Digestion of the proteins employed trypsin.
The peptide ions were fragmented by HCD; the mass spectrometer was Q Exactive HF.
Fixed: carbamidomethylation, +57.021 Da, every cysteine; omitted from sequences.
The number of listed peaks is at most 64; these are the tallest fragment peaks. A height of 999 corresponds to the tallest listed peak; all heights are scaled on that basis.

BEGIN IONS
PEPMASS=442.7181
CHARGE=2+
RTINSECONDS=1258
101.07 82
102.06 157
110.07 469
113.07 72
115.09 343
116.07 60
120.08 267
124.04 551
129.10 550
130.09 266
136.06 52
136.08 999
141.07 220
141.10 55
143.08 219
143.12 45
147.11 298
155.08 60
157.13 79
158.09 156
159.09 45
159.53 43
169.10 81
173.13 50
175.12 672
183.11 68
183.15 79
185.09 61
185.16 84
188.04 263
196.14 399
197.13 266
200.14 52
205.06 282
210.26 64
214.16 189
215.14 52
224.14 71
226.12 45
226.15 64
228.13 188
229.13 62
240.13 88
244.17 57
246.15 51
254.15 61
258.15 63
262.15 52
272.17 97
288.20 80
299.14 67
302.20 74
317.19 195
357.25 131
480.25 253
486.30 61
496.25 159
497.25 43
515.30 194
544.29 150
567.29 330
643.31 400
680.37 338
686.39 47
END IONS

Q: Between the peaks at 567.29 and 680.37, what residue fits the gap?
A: For a gap of 113.08, the match is leucine or isoleucine (L/I), with residue mass 113.08.

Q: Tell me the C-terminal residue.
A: R = arginine.

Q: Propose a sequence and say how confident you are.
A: {"GM(+15.99)IASFSR": "99%"}

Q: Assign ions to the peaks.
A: {"120.08": "imm. F", "141.07": "b2-CH4SO", "158.09": "y1-NH3", "175.12": "y1", "205.06": "b2", "254.15": "b3-CH4SO", "262.15": "y2", "496.25": "y4", "567.29": "y5", "680.37": "y6"}

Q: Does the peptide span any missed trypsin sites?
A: Zero.

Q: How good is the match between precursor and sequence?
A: The deviation from the calculated m/z of 442.7184 is -0.6 ppm.

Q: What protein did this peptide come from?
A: fructose-bisphosphate aldolase (Fba4, B7FRC1), residues 259 to 266.

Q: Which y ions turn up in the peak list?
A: y1, y2, y4, y5 and y6.